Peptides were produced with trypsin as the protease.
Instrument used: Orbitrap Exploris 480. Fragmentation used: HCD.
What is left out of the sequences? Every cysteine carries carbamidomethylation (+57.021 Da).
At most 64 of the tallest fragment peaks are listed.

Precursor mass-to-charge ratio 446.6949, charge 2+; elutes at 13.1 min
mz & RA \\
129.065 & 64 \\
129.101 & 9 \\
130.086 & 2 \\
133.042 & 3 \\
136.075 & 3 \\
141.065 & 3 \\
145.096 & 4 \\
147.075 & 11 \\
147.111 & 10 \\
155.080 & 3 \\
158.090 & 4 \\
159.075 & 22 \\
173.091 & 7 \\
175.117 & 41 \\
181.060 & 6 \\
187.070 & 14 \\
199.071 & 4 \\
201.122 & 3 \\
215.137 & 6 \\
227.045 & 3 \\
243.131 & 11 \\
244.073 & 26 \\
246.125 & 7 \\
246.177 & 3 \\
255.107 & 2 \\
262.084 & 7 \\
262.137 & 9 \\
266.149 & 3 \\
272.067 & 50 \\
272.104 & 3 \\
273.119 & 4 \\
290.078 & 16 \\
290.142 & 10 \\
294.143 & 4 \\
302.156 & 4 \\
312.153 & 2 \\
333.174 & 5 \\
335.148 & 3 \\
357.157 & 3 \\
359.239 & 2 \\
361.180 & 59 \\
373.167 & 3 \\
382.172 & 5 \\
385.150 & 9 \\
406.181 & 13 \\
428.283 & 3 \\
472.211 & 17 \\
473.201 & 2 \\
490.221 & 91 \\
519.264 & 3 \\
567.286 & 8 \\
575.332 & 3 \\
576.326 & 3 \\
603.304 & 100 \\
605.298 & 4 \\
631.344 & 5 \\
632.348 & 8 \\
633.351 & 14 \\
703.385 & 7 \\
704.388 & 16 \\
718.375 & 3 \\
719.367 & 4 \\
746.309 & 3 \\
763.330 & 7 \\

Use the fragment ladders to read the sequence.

The precursor appears at m/z 446.6949 with charge 2+; its neutral mass is 891.375 Da.

The y ions, taken from the C-terminus, build up from water plus a proton (19.018):
y1 175.117: +156.099 = R
y2 290.142: +115.025 = D
y3 361.180: +71.038 = A
y4 490.221: +129.041 = E
y5 603.304: +113.083 = L/I
y6 763.330: +160.026 = C(+57.02)
From: last y ion; to: whole peptide (MH+); difference: 129.05 = E

The matched sequence, ECLEADR, has a theoretical mass of 891.376 Da. The steps do not tell L from I, so the letters chosen there are not shown by the ladders.

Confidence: 99%
Peaks accounted for:
m/z 133.042: immonium C(cam)
m/z 158.090: y1-NH3
m/z 159.075: internal AD-CO
m/z 175.117: y1
m/z 187.070: internal AD
m/z 215.137: internal LE-CO
m/z 243.131: internal LE
m/z 262.084: a2
m/z 272.067: b2-H2O
m/z 273.119: y2-NH3
m/z 290.078: b2
m/z 290.142: y2
m/z 302.156: y5++
m/z 361.180: y3
m/z 373.167: y6-H2O++
m/z 382.172: y6++
m/z 385.150: b3-H2O
m/z 472.211: y4-H2O
m/z 490.221: y4
m/z 603.304: y5
m/z 746.309: y6-NH3
m/z 763.330: y6